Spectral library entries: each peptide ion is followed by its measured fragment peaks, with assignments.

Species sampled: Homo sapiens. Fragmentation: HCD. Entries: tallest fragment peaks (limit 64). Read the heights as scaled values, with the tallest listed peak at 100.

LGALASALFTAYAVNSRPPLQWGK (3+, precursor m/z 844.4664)
120.081 = 9 "Imm-F"
129.103 = 6 "y1-H2O"
136.076 = 9 "Imm-Y"
143.118 = 6 "a2"
157.134 = 12 "AL-CO internal"
171.113 = 61 "b2"
185.129 = 14 "AL internal"
197.129 = 31
204.135 = 10 "y2"
211.145 = 8 "PL internal"
212.104 = 7
231.114 = 9
235.109 = 6 "AY internal"
242.151 = 100 "b3"
254.151 = 7 "LAS-H2O internal"
268.166 = 15
272.161 = 9 "LAS internal"
285.193 = 19
302.151 = 7
310.104 = 11
310.212 = 16
311.172 = 20
313.188 = 37 "GALA internal"
327.240 = 24
328.115 = 19
346.125 = 8
381.178 = 9
381.251 = 16
382.211 = 24
390.215 = 25 "y3"
398.279 = 11
399.189 = 8
424.258 = 7
427.184 = 13
436.259 = 6 "PPLQ internal"
453.247 = 8
495.295 = 17 "b6-H2O"
501.248 = 7 "y4-NH3"
566.331 = 11 "b7-H2O"
573.304 = 6
622.330 = 8
676.877 = 6 "y12 2+"
758.409 = 11 "y13 2+"
768.432 = 19
793.927 = 10 "y14 2+"
794.430 = 12 "y14 2+ isotope"
807.440 = 7
825.464 = 52 "y7"
917.987 = 20 "y16 2+"
931.496 = 12
974.530 = 11 "y17 2+"
981.571 = 8 "y8"
1010.052 = 6 "y18 2+"
1010.531 = 14
1053.565 = 15 "y19 2+"
1068.596 = 14 "y9"
1089.082 = 12 "y20 2+"
1131.610 = 12
1165.620 = 6 "y10-NH3"
1182.642 = 30 "y10"
1281.703 = 26 "y11"
1352.739 = 24 "y12"
1515.819 = 12 "y13"
1586.852 = 6 "y14"
Confidence: very high, 99%

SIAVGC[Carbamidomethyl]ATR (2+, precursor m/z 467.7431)
128.107 = 3
129.102 = 3
130.087 = 1
143.118 = 12 "AV-CO internal"
171.113 = 3 "AV internal"
173.129 = 100 "a2"
175.119 = 8 "y1"
185.129 = 1 "IA internal"
198.087 = 1
201.124 = 35 "b2"
218.059 = 2 "GC[Carbamidomethyl] internal"
227.140 = 1
259.141 = 3 "y2-NH3"
272.161 = 20 "b3"
276.167 = 2 "y2"
289.097 = 2 "GC[Carbamidomethyl]A internal"
297.156 = 1
312.167 = 1
330.177 = 3 "y3-NH3"
332.166 = 2 "y6 2+"
337.159 = 1
343.234 = 1
347.203 = 3 "y3"
360.170 = 1
390.145 = 1 "GC[Carbamidomethyl]AT internal"
439.246 = 2
490.207 = 1 "y4-NH3"
507.235 = 5 "y4"
547.229 = 4 "y5-NH3"
564.256 = 56 "y5"
643.355 = 2
663.325 = 29 "y6"
690.337 = 1
699.324 = 2
716.352 = 1 "y7-H2O"
717.334 = 3 "y7-NH3"
734.362 = 90 "y7"
Confidence: very high, 99%